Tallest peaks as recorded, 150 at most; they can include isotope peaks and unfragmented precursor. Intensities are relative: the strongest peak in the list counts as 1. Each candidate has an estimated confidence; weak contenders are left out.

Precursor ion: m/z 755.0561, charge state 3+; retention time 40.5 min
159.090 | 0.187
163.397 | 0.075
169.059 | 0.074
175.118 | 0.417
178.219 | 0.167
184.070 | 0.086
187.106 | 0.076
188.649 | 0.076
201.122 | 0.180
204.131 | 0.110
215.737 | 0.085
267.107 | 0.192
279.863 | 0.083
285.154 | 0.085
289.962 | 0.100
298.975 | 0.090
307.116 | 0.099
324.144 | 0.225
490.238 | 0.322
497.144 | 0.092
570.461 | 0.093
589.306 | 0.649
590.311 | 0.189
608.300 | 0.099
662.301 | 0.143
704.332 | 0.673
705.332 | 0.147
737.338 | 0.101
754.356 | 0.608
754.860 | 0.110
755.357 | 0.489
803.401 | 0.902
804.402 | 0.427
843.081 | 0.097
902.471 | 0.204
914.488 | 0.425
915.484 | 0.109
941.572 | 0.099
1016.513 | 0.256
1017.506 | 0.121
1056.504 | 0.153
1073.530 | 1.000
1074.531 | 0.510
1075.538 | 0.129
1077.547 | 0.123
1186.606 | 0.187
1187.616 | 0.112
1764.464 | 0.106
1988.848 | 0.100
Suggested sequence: ANKETVSIAYLGNVVDVWER
Reliability: 0.99
Modified residues: none
Elemental formula: C101H159N27O32
Calculated monoisotopic mass: 2262.1644 Da
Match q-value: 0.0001
From protein: Urocanate hydratase (hutU, A5FIN3)
Species: Flavobacterium johnsoniae
Neutral mass: 2262.146 Da
Peak identities:
159.090 → W immonium
169.059 → b2-17
175.118 → y1
187.106 → int. VS
201.122 → int. TV
285.154 → int. LGN
490.238 → y3
589.306 → y4
590.311 → y4 13C
704.332 → y5
705.332 → y5 13C
803.401 → y6
804.402 → y6 13C
902.471 → y7
914.488 → b9
915.484 → b9 13C
1016.513 → y8
1056.504 → y9-17
1073.530 → y9
1074.531 → y9 13C
1075.538 → y9 13C2
1077.547 → b10
1186.606 → y10
1187.616 → y10 13C

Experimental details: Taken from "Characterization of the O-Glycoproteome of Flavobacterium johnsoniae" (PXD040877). Species: Flavobacterium johnsoniae UW101. Recorded for this sample: strain: UW101; material: soluble fraction; extract: SDS-PAGE gel bands, trypsin digest. Peptides were generated by digestion with trypsin. For these measurements the instrument was Orbitrap Fusion Lumos.